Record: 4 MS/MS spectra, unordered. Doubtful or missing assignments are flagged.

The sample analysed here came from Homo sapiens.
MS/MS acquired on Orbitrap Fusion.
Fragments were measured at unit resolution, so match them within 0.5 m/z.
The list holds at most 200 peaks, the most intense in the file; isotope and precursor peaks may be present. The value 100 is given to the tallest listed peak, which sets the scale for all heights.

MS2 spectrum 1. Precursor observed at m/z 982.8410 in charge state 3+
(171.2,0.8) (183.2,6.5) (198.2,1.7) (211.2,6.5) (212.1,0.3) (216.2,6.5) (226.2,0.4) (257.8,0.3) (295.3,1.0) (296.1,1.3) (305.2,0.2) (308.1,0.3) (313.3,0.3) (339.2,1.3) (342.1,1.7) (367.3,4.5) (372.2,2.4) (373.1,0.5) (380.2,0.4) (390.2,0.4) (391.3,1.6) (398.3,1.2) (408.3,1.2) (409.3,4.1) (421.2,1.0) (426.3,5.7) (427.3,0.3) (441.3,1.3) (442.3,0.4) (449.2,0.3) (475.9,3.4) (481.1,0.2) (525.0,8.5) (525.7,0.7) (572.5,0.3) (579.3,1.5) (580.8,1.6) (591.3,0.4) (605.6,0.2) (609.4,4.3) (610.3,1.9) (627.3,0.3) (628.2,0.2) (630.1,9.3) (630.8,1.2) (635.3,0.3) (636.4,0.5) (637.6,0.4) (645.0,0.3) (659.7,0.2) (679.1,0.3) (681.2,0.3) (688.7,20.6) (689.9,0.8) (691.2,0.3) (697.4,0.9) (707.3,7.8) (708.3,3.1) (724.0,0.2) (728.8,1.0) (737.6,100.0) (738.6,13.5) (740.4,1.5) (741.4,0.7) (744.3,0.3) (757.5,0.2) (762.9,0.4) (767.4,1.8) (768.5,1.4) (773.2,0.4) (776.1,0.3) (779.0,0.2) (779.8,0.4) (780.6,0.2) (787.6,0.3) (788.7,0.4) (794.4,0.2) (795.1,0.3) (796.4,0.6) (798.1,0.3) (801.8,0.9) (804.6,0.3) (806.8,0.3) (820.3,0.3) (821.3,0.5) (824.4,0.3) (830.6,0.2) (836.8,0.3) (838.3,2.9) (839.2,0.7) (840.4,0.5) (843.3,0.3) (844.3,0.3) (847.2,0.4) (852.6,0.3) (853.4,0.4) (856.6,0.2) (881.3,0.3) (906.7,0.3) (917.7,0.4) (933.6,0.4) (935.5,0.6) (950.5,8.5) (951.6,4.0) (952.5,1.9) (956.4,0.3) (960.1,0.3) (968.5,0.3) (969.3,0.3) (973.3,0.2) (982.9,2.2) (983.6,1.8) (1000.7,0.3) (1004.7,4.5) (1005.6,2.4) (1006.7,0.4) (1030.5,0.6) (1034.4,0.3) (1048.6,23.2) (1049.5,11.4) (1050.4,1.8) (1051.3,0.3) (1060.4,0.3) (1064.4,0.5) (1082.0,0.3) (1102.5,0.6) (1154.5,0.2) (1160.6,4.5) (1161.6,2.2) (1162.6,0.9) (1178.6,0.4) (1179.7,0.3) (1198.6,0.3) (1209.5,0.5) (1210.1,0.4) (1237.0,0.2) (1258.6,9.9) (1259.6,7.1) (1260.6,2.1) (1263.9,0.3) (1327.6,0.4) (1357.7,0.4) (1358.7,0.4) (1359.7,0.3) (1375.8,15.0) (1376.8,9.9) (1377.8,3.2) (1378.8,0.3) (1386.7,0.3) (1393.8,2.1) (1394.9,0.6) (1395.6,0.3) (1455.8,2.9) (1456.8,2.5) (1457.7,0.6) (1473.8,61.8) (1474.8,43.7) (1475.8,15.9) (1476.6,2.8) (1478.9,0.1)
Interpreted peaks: -
Proposed peptide: none found

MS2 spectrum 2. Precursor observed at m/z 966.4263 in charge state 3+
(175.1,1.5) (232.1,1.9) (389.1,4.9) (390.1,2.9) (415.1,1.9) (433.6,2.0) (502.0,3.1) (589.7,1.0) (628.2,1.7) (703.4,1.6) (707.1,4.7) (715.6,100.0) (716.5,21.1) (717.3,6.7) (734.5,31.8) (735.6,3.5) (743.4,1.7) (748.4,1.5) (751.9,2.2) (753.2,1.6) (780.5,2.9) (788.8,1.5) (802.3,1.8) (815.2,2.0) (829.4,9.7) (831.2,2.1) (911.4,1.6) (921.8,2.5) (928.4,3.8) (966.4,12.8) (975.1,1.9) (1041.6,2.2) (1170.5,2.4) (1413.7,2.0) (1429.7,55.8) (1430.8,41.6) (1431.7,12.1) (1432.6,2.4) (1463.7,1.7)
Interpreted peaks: -
Proposed peptide: no peptide assigned

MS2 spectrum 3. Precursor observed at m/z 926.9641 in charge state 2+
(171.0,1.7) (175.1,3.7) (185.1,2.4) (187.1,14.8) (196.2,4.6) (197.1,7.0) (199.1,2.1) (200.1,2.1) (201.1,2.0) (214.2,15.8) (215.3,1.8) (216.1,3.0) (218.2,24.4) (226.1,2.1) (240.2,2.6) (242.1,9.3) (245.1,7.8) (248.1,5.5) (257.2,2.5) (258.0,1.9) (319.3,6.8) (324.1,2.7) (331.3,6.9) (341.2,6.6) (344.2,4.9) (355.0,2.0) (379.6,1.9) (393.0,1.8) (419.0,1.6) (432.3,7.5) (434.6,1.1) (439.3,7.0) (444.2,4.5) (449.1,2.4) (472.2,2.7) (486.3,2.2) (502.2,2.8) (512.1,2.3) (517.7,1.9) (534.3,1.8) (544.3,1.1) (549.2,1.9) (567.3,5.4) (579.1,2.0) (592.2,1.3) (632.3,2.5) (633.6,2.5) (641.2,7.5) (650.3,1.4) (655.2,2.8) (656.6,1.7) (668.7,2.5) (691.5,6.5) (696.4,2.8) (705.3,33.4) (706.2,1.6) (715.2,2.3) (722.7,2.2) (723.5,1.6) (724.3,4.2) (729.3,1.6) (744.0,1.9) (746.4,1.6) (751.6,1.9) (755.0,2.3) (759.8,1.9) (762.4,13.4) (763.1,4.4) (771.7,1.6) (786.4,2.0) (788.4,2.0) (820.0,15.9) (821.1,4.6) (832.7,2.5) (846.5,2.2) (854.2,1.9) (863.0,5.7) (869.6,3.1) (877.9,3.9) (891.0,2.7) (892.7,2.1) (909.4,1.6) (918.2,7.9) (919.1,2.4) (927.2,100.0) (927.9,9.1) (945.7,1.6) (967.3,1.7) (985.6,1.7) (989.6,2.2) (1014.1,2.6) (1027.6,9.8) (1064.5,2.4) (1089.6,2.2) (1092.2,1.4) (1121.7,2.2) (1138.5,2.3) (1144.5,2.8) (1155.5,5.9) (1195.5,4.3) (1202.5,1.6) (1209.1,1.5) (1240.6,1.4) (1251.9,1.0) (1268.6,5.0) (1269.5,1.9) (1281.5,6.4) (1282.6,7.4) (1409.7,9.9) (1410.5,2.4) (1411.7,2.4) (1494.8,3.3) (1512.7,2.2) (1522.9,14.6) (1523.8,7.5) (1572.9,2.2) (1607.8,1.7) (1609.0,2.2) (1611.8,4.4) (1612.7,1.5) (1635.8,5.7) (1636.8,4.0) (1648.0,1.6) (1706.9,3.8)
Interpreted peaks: 218.2 is y2 +AK; 319.3 is y3 +T; 432.3 is y4 +L; 705.3 is y7 +TGD; 762.4 is y8 +G; 502.2 is y11^2+ +LAG; 214.2 is b2 +RG; 1635.8 is b16; 1706.9 is b17 +A; 985.6 is y11-H2O; 1494.8 is y15-NH3; 196.2 is b2-H2O; 197.1 is b2-NH3; 324.1 is b3-H2O; 1609.0 is b17-H3PO4; 1607.8 is a16; 877.9 is precursor-H3PO4^2+; 918.2 is precursor-H2O^2+; 706.2 is y7 isotope; 1636.8 is b16 isotope
Proposed peptide: RGQT[Phospho]VLDLAGGTGDLTAK
Confidence in the match: 75%
Also possible: RGQTVLDLAGGT[Phospho]GDLTAK 25%
The doubt is over which residue is modified.

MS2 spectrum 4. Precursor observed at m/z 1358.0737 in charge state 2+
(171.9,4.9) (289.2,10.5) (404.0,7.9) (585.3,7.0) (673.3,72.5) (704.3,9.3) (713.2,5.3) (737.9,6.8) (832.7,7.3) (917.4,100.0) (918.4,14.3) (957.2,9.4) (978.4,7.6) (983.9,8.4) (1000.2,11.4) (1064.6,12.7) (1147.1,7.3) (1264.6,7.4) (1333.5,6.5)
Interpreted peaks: -
Proposed peptide: no confident match